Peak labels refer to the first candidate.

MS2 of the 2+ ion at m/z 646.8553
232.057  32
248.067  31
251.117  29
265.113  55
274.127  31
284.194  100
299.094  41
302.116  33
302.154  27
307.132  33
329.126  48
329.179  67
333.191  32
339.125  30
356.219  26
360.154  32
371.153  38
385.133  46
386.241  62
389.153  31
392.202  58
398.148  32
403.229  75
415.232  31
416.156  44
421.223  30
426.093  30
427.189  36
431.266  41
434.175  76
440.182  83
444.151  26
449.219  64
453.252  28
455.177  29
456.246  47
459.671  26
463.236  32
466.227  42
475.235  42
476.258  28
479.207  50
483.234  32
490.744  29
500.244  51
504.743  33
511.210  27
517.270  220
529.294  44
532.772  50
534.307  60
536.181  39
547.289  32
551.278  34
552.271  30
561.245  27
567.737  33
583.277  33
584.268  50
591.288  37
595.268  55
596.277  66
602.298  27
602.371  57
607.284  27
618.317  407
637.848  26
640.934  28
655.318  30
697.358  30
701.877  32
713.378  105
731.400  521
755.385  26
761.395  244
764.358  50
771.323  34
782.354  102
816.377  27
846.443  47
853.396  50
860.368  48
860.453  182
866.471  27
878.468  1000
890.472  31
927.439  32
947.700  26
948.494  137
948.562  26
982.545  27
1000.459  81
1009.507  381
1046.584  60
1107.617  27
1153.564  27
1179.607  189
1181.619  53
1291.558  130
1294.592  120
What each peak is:
403.229	y4
517.270	y5 +N
618.317	y6 +T
731.400	y7 +I
878.468	y8 +F
1009.507	y9 +M
1179.607	y11 +GL
284.194	b3 +IGL
415.232	b4 +M
890.472	b8
500.244	y5-17
860.453	y8-18
637.848	prec-18^2
329.179	int. ITN
449.219	int. GLMF
Top candidate: IGLMFITNANAK, near certain
Calculated monoisotopic mass: 1291.6958 Da | Mass error: +0.2 ppm | Explained intensity: 46% | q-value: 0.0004 | From protein: Complement C5-like isoform X1 (LOC113080118, A0A6P6NI62) | Observed mass: 1291.696 Da | Order not shown by the fragments: G2-L3, A9-K12

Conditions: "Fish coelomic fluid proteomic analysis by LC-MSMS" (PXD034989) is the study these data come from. Enzymatic digestion was performed using trypsin. Data were collected on timsTOF Pro.